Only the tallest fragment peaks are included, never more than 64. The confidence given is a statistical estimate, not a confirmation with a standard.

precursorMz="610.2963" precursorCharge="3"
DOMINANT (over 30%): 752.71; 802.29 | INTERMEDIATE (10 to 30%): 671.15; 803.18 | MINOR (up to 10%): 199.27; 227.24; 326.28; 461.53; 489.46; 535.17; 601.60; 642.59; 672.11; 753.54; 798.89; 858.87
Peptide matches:
1) LLVYGSSFAHEFDESK	90%
Calculated monoisotopic mass: 1827.8679 Da
Neutral mass: 1827.867 Da
Stretches of unproven order: G5-K16
Explained peaks: y14++ = 802.29, y13++ = 752.71, y12++ = 671.15, y15++ = 858.87, y14+++ = 535.17, b2 = 227.24, b3 = 326.28

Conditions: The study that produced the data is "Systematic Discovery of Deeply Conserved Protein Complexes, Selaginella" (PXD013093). The sample material stems from Selaginella moellendorffii. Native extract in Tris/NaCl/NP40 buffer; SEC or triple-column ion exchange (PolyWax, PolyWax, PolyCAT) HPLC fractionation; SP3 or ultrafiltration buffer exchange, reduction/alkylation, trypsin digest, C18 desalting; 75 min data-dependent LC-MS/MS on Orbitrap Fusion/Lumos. Sample conditions: run type: fraction series; material: green tissue; extract: native protein extract, size exclusion chromatography; fraction: SEC fraction 23. The peptides result from digestion with trypsin. Spectrometer: Orbitrap Fusion Lumos. Fragment masses are of low resolution, good to about 0.5 m/z.